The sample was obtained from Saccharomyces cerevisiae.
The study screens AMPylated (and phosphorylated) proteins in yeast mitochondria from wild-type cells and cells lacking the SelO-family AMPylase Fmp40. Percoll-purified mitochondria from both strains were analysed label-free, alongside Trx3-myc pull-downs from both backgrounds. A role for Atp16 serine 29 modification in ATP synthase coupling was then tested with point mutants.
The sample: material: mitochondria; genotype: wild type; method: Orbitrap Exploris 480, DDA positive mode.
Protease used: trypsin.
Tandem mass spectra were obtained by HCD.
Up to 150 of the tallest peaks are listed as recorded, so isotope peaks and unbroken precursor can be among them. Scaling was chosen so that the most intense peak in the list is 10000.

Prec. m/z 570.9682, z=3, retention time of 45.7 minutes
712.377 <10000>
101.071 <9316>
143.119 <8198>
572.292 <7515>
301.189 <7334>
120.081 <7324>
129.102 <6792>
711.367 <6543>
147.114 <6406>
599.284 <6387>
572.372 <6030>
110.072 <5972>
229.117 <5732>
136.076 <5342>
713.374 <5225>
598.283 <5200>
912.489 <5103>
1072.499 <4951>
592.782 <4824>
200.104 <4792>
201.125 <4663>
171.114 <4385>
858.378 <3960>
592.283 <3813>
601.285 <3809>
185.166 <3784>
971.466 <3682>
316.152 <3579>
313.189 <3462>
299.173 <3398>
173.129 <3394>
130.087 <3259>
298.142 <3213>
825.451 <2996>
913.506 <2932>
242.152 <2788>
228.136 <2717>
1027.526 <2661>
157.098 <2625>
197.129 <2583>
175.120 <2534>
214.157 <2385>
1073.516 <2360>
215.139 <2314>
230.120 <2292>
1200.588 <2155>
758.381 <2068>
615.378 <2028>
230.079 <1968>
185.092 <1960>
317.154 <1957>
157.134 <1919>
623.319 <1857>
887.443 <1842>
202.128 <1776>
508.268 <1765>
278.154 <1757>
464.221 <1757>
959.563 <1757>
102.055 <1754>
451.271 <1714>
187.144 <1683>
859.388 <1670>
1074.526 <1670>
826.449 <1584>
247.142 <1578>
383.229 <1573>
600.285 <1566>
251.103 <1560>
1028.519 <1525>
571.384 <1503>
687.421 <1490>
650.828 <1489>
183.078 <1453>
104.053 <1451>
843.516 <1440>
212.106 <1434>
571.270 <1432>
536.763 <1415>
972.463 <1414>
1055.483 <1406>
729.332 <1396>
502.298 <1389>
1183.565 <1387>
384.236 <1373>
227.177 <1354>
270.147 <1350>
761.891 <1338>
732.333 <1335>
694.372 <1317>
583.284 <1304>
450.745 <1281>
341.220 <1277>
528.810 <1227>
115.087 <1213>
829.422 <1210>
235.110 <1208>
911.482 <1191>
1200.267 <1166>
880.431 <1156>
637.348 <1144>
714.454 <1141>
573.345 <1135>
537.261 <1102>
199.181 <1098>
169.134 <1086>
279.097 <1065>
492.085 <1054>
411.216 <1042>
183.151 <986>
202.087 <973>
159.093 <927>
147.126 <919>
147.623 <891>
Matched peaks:
- imm(Q), 101.071
- imm(E), 102.055
- imm(M), 104.053
- imm(H), 110.072
- y1-H2O, 129.102
- y1-NH3, 130.087
- a2, 143.119
- y1, 147.114
- b2, 171.114
- y2, 278.154
- b3, 299.173
- AQL internal, 313.189
- QLV internal, 341.220
- y4, 464.221
- y9(2+), 536.763
- y9(2+)+i, 537.261
- y10-NH3(2+), 592.283
- y10-NH3(2+)+i, 592.782
- y5, 601.285
- y6, 729.332
- y13-H2O(2+), 761.891
- y7, 858.378
- y7+i, 859.388
- y8, 971.466
- y8+i, 972.463
- y9-NH3, 1055.483
- y9, 1072.499
- y10-NH3, 1183.565
ID: VAQLVQTLEQHDAMK
Posterior probability: 0.99
Modifications: none; Formula: C73H123N21O24S; Monoisotopic mass: 1709.8771 Da; Mass error: +3.3 ppm; Cleavages seen: 10 of 14; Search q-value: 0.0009; Protein match: ATP synthase subunit alpha, mitochondrial (ATP1, P07251); Protein positions: 250-264; Organism: Saccharomyces cerevisiae; Termini: one end was not made by the enzyme